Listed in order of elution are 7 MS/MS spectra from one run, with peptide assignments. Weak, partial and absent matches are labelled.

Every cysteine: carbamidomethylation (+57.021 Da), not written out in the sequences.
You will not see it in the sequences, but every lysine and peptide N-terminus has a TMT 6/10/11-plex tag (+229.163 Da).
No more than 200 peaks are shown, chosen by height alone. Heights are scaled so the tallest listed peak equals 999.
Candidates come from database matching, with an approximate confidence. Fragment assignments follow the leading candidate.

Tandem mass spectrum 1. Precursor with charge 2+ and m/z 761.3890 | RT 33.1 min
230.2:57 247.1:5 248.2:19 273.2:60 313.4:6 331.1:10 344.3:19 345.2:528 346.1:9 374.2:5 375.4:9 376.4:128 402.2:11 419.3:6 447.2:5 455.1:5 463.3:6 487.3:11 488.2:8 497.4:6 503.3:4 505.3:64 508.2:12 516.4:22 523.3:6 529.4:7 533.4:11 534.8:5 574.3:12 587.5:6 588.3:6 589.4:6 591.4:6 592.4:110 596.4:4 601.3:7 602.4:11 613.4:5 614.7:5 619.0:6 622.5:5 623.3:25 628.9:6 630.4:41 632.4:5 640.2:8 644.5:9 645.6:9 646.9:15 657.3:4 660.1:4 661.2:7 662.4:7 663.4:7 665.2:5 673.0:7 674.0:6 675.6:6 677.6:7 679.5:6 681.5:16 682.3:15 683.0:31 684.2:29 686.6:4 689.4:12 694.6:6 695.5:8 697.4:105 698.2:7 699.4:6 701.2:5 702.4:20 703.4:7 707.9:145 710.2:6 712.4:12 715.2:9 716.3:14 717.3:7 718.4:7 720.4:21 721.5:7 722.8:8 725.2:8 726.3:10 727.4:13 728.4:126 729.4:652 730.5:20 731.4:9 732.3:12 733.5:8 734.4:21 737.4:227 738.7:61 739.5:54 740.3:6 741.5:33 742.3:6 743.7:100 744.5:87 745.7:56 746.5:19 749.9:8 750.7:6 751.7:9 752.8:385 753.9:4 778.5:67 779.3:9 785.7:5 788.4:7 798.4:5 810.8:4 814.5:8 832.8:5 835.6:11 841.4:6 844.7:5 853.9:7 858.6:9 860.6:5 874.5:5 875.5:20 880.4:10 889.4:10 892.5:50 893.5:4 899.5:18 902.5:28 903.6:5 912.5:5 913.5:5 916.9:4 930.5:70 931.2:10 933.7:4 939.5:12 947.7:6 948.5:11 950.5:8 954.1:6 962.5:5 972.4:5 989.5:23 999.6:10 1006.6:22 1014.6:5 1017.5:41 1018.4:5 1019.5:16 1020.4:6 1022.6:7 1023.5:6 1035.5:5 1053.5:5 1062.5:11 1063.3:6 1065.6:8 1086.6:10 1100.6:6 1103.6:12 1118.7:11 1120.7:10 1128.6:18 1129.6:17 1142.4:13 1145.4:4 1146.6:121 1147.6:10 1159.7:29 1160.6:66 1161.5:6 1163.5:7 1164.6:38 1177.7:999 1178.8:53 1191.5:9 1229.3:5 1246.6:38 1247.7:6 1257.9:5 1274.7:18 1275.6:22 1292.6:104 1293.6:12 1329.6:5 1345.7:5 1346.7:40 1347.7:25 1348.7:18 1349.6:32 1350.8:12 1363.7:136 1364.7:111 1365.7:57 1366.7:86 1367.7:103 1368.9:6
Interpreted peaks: b1 345.2; y1 376.4; y2 505.3; b3 516.4; y3 592.4; b4 630.4; parent-H2O++ 752.8; y4 778.5; y5-NH3 875.5; y5 892.5; y5 isotope 893.5; a6 902.5; b6 930.5; y6 1006.6; b7 1017.5; b7 isotope 1018.4; b8 1146.6; b8 isotope 1147.6; y8-H2O 1159.7; y8-NH3 1160.6; y8-NH3 isotope 1161.5; y8 1177.7; y8 isotope 1178.8
ID: N[+0.9840]GNNNWSEK
Est. probability: 98%
Modified residues: deamidation on N1
Protein: RecQ-mediated genome instability protein 1 (RMI1, Q9H9A7)
Observed mass: 1520.763 Da

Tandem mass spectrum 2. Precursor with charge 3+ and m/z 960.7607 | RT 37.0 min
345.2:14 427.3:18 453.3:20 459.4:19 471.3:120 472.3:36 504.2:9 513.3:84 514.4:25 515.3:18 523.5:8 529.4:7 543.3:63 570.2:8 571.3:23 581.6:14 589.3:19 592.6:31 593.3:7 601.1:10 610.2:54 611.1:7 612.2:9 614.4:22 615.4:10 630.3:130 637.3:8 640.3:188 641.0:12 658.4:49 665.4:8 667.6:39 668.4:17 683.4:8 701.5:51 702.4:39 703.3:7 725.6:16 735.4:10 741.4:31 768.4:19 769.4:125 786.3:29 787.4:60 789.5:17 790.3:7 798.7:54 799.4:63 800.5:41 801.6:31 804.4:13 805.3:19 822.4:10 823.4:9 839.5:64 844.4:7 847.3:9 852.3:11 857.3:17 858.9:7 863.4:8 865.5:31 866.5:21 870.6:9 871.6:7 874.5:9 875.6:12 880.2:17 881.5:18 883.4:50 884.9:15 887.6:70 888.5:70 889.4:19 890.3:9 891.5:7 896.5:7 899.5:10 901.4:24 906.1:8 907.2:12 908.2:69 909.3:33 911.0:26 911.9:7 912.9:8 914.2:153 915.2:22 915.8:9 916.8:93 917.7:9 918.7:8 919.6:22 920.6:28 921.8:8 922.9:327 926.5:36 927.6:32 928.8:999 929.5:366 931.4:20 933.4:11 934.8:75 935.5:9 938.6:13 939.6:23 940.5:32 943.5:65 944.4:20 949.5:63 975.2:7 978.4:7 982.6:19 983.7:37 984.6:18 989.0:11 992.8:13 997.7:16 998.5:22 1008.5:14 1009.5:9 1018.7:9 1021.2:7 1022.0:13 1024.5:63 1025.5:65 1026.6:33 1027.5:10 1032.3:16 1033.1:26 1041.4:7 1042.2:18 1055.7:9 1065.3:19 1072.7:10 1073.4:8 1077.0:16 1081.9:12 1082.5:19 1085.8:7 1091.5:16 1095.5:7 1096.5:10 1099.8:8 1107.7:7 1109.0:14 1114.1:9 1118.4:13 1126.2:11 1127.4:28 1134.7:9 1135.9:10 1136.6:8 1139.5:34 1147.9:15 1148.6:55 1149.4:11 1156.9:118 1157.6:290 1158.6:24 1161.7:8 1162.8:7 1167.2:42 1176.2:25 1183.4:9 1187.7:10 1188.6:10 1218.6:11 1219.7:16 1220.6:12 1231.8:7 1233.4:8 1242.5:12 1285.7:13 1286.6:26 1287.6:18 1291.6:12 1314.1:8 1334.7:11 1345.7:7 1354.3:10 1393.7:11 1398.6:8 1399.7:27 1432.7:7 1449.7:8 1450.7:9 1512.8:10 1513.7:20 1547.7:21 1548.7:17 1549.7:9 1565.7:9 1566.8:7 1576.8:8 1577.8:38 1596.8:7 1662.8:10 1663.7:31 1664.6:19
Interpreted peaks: b3-H3PO4 471.3; b3-H3PO4 isotope 472.3; y5 513.3; y5 isotope 514.4; y6 614.4; y6 isotope 615.4; y7 701.5; y15++ 798.7; y9 887.6; y10 1024.5; y23++ 1156.9; b13 1547.7; b13 isotope 1548.7
ID: ATS[+79.9663]PSSSVSGDFDDGHHSVSTPGPSR
Est. probability: 60%
Next best: ATSPS[+79.9663]SSVSGDFDDGHHSVSTPGPSR, probability 10%; ATSPSSS[+79.9663]VSGDFDDGHHSVSTPGPSR, probability 5%; ATSPSS[+79.9663]SVSGDFDDGHHSVSTPGPSR, probability 5%
Same sequence; the site is what is uncertain.
Protein: Protein polybromo-1 (PBRM1, Q86U86)
Observed mass: 2879.260 Da

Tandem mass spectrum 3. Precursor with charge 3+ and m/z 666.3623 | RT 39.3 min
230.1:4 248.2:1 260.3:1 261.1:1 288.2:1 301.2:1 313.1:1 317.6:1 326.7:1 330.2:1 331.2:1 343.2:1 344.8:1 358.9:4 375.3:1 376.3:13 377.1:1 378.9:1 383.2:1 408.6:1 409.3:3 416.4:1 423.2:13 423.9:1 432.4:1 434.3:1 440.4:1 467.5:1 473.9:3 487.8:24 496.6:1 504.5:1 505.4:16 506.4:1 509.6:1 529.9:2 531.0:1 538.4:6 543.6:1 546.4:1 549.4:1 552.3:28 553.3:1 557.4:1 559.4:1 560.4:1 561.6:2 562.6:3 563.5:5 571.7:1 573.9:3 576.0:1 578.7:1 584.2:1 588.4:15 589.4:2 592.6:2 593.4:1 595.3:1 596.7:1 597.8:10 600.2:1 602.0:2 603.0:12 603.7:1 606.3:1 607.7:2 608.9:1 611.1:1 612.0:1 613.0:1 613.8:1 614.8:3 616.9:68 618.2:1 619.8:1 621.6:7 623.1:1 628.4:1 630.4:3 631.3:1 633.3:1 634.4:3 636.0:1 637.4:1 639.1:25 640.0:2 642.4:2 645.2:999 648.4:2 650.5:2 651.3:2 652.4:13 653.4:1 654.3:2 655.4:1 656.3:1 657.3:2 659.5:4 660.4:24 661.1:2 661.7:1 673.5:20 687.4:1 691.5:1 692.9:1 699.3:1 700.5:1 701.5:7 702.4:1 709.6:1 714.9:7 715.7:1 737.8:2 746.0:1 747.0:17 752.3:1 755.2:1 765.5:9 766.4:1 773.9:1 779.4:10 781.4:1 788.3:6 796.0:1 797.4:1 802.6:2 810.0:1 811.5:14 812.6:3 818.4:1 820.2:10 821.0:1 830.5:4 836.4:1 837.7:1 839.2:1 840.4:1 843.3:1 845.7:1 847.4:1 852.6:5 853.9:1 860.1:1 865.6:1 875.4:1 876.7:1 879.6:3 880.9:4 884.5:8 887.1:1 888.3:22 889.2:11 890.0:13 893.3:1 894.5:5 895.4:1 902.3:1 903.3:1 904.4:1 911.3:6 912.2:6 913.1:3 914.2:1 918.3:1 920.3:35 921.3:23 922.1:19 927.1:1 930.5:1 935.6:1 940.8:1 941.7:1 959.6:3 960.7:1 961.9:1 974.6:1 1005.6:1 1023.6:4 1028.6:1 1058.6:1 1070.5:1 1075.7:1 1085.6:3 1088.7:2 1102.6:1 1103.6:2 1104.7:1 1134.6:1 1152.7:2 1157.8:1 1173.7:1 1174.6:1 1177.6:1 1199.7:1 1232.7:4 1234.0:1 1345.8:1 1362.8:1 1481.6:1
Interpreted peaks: b4++ 487.8; b5++ 552.3; b6++ 616.9; parent-H2O+++ 660.4
ID: EKEEEELM[+15.9949]EK
Est. probability: 90%
Modified residues: oxidation on M8
Protein: Protein Red (IK, Q13123)
Observed mass: 1996.065 Da

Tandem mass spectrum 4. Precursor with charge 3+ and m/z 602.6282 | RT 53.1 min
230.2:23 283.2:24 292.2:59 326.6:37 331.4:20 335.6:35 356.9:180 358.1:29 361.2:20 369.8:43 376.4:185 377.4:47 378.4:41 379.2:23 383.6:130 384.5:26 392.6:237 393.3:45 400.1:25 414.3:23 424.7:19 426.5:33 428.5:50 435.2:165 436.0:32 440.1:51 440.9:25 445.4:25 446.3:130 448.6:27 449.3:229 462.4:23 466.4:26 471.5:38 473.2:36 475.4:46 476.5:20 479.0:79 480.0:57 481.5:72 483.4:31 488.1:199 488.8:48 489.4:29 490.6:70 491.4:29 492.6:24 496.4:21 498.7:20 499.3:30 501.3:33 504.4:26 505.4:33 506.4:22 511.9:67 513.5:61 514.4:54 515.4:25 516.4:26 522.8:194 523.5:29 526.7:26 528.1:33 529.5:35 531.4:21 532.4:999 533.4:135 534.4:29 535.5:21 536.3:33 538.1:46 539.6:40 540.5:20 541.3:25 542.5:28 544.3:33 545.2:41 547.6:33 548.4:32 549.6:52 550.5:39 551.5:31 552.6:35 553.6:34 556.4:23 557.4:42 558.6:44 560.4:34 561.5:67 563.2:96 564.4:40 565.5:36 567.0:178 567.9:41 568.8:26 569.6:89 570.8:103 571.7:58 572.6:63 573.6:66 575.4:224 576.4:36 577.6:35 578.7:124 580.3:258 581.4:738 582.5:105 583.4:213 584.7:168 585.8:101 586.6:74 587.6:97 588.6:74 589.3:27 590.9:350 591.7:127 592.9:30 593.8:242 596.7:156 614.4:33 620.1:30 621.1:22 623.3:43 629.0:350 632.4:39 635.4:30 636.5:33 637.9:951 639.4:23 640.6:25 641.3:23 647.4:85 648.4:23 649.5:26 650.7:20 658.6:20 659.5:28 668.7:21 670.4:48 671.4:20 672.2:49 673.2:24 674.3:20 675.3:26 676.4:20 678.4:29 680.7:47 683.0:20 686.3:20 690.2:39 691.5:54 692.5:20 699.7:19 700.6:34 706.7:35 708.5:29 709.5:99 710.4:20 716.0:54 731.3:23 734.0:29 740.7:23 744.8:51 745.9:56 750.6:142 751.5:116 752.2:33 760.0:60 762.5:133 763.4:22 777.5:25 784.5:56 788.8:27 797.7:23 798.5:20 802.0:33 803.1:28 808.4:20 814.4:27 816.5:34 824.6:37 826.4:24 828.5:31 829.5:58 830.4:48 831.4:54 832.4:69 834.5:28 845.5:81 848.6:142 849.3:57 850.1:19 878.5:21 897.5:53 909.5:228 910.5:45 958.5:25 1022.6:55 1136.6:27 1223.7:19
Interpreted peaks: b1 331.4; b2 or y7-H2O++ 446.3; b6++ 449.3; b7++ 522.8; y4 532.4; y4 isotope 533.4; b8++ 580.3; b3 583.4; parent-H2O+++ 596.7; b9-H2O++ 629.0; b9++ 637.9; y5 647.4; y5 isotope 648.4; b4 670.4; b4 isotope 671.4; y6 762.5; y6 isotope 763.4; b5 784.5; b6 897.5; y7 909.5; y7 isotope 910.5; y8 1022.6; y9 1136.6; y10 1223.7
ID: TN[+0.9840]HSNIM[+15.9949]DDPFIR
Est. probability: 95%
Modified residues: deamidation on N2 and oxidation on M7
Protein: COP9 signalosome complex subunit 2 (COPS2, P61201)
Observed mass: 1804.863 Da

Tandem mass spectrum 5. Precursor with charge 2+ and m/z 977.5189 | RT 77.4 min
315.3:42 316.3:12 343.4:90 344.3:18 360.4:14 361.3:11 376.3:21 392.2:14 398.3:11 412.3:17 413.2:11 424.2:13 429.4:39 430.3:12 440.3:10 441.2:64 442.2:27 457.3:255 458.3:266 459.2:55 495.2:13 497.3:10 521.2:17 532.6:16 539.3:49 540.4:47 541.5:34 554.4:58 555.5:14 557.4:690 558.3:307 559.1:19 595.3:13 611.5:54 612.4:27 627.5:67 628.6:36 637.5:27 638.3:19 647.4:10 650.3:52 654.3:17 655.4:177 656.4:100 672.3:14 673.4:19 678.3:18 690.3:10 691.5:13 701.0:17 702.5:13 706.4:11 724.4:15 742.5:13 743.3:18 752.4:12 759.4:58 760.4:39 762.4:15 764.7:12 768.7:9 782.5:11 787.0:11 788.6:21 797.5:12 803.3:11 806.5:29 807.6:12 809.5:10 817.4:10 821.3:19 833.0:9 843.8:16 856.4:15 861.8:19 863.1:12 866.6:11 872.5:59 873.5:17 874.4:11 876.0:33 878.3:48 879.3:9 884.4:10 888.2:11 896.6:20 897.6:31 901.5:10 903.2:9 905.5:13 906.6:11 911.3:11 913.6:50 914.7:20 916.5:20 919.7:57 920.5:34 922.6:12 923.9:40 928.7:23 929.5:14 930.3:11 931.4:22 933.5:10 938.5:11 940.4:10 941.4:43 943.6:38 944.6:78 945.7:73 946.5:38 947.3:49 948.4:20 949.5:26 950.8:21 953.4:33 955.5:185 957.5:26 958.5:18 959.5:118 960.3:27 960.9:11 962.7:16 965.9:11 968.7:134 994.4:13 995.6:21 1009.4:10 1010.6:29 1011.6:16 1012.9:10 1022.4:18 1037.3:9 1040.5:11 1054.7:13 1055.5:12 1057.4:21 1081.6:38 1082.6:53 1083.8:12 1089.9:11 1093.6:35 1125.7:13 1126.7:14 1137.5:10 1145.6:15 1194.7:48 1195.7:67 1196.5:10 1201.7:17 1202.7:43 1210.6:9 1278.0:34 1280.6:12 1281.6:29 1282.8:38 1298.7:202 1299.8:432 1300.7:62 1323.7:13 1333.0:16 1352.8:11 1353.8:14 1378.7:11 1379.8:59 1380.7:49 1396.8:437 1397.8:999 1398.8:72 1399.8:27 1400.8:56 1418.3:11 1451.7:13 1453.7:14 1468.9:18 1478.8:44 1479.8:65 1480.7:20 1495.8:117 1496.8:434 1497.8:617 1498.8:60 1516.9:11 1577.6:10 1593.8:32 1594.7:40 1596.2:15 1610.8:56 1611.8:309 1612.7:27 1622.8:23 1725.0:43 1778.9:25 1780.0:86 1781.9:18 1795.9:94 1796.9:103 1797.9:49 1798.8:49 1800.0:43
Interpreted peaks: a1 315.3; b1 343.4; a2 429.4; y4-NH3 441.2; b2 457.3; y4 458.3; y4 isotope 459.2; y5-H2O 539.3; b3 554.4; b3 isotope 555.5; y5 557.4; y5 isotope 558.3; a4 627.5; b4-H2O 637.5; b4 655.4; b4 isotope 656.4; y7 759.4; y8 872.5; y8 isotope 873.5; b7 896.6; y9 943.6; b8 1010.6; b8 isotope 1011.6; b9 1081.6; b10 1194.7; y13 1298.7; b12-NH3 1379.8; b12-NH3 isotope 1380.7; b12 1396.8; y15-NH3 1479.8; y15-NH3 isotope 1480.7; b13 1495.8; y15 1496.8; y16-NH3 1593.8; y16 1610.8; b16 1778.9
ID: LNPTPGSNAISDVPGER with an M+1 precursor
Est. probability: 70%
Next best: LNPTPGSN[+0.9840]AISDVPGER, probability 30%
A deamidated peptide is hard to tell from a heavier isotope of the unmodified one.
Protein: Receptor-type tyrosine-protein phosphatase C (PTPRC, P08575)
Observed mass: 1953.023 Da (M+1 peak)

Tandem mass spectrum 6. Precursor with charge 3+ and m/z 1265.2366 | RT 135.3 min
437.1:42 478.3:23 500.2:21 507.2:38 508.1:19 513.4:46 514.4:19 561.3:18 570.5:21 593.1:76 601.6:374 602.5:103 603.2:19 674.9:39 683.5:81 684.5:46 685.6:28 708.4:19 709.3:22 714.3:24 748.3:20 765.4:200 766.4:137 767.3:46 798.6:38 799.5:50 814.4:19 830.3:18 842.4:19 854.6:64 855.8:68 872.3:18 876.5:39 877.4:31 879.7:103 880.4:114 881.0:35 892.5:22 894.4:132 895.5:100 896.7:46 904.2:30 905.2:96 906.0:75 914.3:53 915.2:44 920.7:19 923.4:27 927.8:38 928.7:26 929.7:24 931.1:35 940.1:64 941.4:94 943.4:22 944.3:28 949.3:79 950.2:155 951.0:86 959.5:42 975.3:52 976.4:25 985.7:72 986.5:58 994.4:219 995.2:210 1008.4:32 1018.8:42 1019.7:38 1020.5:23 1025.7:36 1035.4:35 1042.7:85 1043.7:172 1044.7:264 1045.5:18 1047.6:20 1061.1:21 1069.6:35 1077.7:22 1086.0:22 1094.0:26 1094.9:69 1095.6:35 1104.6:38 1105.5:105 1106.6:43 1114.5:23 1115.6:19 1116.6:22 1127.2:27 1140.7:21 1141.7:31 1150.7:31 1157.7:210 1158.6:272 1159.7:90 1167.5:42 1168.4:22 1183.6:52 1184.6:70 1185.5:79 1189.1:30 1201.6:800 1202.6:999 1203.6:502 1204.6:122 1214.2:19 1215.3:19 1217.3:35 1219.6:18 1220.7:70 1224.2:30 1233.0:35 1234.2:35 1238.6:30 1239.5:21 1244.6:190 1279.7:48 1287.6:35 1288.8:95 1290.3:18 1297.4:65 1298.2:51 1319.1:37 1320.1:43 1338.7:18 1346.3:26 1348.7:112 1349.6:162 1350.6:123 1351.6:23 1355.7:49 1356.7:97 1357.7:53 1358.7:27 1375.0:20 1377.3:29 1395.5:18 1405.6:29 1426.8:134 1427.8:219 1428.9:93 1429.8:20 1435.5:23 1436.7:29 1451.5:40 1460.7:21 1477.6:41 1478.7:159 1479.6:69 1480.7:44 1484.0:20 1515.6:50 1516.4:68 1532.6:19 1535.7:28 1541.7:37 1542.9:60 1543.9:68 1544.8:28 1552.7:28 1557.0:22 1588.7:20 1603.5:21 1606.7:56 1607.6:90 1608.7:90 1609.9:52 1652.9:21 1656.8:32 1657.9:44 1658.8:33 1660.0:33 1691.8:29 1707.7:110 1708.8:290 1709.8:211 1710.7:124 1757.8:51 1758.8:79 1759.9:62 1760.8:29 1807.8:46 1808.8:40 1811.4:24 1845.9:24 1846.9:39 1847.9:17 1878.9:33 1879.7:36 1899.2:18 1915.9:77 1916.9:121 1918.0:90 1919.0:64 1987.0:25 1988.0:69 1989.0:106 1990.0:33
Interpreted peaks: y4 478.3; b3 513.4; b3 isotope 514.4; b4 570.5; y11++ 601.6; b5 683.5; b5 isotope 684.5; y7 765.4; b6 798.6; y8 894.4; b18++ 994.4; b8 1042.7; b19++ 1043.7; y10 1104.6; b9 1157.7; b21++ 1158.6; y11 1201.6; y12 1348.7; b11 1355.7; b12 1426.8; y13-NH3 1460.7; y13 1477.6; b13 1541.7; y14-H2O 1588.7; y14 1606.7; b14 1656.8; y15 1707.7; b15 1757.8; b17 1915.9; b18 1987.0
ID: LGLGIDEDDPTADDTSAAVTEEM[+15.9949]PPLEGDDDTSR with an M+1 precursor
Est. probability: 40%
Observed mass: 3792.688 Da (M+1 peak)

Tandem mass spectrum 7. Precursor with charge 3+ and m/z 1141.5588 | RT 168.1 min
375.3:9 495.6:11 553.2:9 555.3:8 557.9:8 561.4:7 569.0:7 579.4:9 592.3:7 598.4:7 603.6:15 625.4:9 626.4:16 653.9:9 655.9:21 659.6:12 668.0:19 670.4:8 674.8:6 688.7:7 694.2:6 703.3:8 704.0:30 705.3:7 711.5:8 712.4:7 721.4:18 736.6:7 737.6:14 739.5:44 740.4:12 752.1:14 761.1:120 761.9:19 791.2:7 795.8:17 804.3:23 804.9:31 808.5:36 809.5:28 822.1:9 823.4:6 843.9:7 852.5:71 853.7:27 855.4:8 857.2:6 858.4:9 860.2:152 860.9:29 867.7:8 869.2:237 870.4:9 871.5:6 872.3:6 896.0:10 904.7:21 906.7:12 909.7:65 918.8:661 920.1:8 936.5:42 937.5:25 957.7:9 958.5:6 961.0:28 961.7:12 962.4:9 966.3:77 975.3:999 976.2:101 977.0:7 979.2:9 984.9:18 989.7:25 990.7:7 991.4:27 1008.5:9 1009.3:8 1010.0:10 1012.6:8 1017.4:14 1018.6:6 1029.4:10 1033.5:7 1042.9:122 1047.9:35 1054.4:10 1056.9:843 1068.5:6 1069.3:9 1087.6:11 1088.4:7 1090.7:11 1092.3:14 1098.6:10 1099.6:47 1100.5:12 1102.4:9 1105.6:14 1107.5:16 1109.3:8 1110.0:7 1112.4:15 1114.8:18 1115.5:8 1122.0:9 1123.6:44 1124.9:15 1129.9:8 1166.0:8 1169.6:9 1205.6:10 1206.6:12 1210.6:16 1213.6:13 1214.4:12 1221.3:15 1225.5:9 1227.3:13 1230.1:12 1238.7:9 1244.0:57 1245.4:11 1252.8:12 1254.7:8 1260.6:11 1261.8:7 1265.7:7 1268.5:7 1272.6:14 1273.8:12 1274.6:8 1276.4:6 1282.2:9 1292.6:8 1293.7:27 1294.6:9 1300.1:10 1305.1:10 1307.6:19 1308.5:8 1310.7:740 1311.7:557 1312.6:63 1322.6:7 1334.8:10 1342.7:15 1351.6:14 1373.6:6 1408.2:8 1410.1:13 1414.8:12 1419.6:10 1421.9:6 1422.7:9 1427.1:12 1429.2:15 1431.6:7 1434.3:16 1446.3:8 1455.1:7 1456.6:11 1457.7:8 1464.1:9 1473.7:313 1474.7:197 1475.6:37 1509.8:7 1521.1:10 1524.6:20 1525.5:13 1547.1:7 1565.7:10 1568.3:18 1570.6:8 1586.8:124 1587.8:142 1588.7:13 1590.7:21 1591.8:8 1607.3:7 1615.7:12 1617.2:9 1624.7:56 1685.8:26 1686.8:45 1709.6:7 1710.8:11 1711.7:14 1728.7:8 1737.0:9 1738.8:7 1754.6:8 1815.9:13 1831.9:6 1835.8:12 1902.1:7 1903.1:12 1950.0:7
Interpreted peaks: y10++ 655.9; b5 739.5; b5 isotope 740.4; b12++ 761.1; b13++ 804.9; y6 808.5; b6 852.5; b6 isotope 853.7; b14-H2O++ 860.2; b14++ 869.2; b15-H2O++ 909.7; b15++ 918.8; y7 936.5; y7 isotope 937.5; b16++ 975.3; b7 989.7; b7 isotope 990.7; b17++ 1056.9; y8 1099.6; y8 isotope 1100.5; y10-NH3 1293.7; y10-NH3 isotope 1294.6; y10 1310.7; y10 isotope 1311.7; y11 1473.7; y11 isotope 1474.7; y12 1586.8; y12 isotope 1587.8; y13 1685.8
ID: EGPIIIHTDEADSEVLYPNYQSCWSLR with an M+1 precursor
Est. probability: 70%
Next best: EGPIIIHTDEADSEVLYPN[+0.9840]YQSCWSLR, probability 25%
A deamidated peptide is hard to tell from a heavier isotope of the unmodified one.
Protein: Lysophosphatidic acid phosphatase type 6 (ACP6, Q9NPH0)
Observed mass: 3421.655 Da (M+1 peak)

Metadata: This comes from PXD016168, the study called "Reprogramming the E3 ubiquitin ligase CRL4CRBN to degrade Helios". Taxonomy: Homo sapiens. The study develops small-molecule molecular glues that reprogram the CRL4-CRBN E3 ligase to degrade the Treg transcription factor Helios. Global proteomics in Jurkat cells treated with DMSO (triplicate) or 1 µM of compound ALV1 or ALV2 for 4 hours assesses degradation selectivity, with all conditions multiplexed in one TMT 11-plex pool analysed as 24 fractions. Sample details: run type: fraction series; strain: Jurkat; material: cells; health: T-cell acute lymphoblastic leukemia cell line; time: 4 hours; tmt channels: vehicle (DMSO) x3, ALV1 1 µM, ALV2 1 µM; fraction: 23. Protein cleavage by trypsin. The fragmentation method was CID, and the measurements were made on Orbitrap Fusion Lumos. Fragment tolerance: 0.5 m/z.